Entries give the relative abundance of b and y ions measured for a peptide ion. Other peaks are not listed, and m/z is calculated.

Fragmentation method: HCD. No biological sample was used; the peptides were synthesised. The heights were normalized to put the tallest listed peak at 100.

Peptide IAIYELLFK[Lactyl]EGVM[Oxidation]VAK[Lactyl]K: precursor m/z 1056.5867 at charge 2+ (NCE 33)
147.113	34	y1
185.128	56	b2
298.213	44	b3
347.229	84	y2
418.266	75	y3
461.276	18	b4
517.334	37	y4
590.318	100	b5
664.370	50	y5
703.403	75	b6
763.438	13	y6
816.487	13	b7
820.460	58	y7
949.502	60	y8
1149.618	55	y9
1296.687	79	y10
1409.771	36	y11
1522.855	19	y12
1651.897	10	y13

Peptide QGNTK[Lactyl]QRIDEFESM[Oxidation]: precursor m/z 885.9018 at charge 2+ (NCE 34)
166.053	64	y1
186.087	11	b2
253.085	86	y2
300.130	6	b3
382.128	7	y3
529.196	6	y4
885.454	100	b7
1113.565	25	b9
1170.510	10	y9
1242.607	19	b10
1389.676	10	b11
1518.718	22	b12

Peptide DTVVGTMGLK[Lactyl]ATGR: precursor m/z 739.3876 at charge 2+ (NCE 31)
175.119	50	y1
217.082	24	b2
232.140	16	y2
316.150	51	b3
333.188	12	y3
404.225	20	y4
415.219	14	b4
453.247	7	y8^2+
573.288	2	b6
604.341	25	y5
774.447	52	y7
905.487	41	y8
1006.535	29	y9
1063.556	100	y10
1162.625	26	y11
1261.693	3	y12
1303.656	4	b13

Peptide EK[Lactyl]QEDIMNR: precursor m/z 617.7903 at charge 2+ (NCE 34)
175.119	100	y1
289.162	4	y2
330.166	59	b2
420.202	9	y3
533.286	16	y4
553.269	13	y8^2+
648.313	13	y5
777.356	16	y6
905.415	25	y7
1105.531	4	y8

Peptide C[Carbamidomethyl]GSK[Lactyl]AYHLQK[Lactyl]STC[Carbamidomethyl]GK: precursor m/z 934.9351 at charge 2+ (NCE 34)
147.113	24	y1
204.134	100	y2
854.920	22	y14^2+
1708.832	18	y14

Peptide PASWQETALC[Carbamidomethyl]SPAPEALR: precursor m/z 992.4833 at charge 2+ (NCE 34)
175.119	49	y1
288.203	5	y2
359.240	23	y3
488.283	100	y4
570.267	8	b5
699.310	4	b6
984.479	6	b9
1285.657	10	y12
1414.699	10	y13
1809.848	3	b17

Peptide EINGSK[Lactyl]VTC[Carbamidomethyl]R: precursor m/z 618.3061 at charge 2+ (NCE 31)
175.119	100	y1
243.134	13	b2
351.177	15	b6^2+
357.177	1	b3
414.198	1	b4
436.197	3	y3
451.235	1	b8^2+
497.243	3	y8^2+
800.415	7	b7
879.435	9	y7
901.463	2	b8

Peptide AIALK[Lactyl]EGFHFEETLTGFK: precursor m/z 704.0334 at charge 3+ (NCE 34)
147.113	59	y1
185.128	100	b2
256.166	26	b3
294.181	20	y2
351.203	22	y3
452.250	23	y4
706.846	30	y12^2+
771.367	15	y13^2+
871.425	58	y14^2+
924.467	50	y8
963.486	28	y16^2+
1071.536	32	y9
1208.595	17	y10

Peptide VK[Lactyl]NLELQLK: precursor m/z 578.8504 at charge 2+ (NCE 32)
147.113	73	y1
260.197	29	y2
300.192	68	b2
372.237	1	y6^2+
388.255	25	y3
414.235	22	b3
449.256	3	b7^2+
501.340	13	y4
527.319	16	b4
529.316	25	y8^2+
630.382	37	y5
656.361	9	b5
743.466	42	y6
857.509	100	y7
897.504	3	b7
1057.625	17	y8

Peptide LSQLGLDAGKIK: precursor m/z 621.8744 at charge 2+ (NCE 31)
147.113	19	y1
201.123	100	b2
260.197	3	y2
329.182	6	b3
372.734	3	y7^2+
401.245	1	y8^2+
442.266	2	b4
492.280	5	b10^2+
499.287	10	b5
565.332	1	y11^2+
631.377	61	y6
744.461	82	y7
798.436	1	b8
914.567	18	y9
1042.625	57	y10

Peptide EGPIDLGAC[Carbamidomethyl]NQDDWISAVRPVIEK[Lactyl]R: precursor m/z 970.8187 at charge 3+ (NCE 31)
175.119	17	y1
187.071	11	b2
284.124	19	b3
375.235	55	y2
397.208	8	b4
485.296	3	y7^2+
504.278	2	y3
512.235	18	b5
534.830	6	y8^2+
570.348	5	y9^2+
613.864	18	y10^2+
617.362	7	y4
625.319	9	b6
670.406	10	y11^2+
682.341	8	b7
716.430	1	y5
753.378	3	b8
763.446	100	y12^2+
813.483	16	y6
820.960	38	y13^2+
878.473	15	y14^2+
942.502	8	y15^2+
969.584	3	y7
999.524	48	y16^2+
1143.568	43	y19^2+
1226.722	4	y10
1268.610	1	b23^2+
1314.166	2	y22^2+
1525.885	3	y12
1640.912	1	y13

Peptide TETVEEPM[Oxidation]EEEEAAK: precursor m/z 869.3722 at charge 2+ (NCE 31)
147.113	9	y1
218.150	8	y2
231.098	100	b2
289.187	11	y3
332.145	55	b3
418.230	6	y4
525.226	30	y9^2+
547.272	14	y5
560.256	6	b5
654.269	8	y11^2+
689.299	1	b6
703.803	3	y12^2+
786.352	3	b7
805.357	4	y7
952.393	6	y8
1049.446	81	y9
1178.488	7	y10
1307.531	10	y11
1507.647	6	y13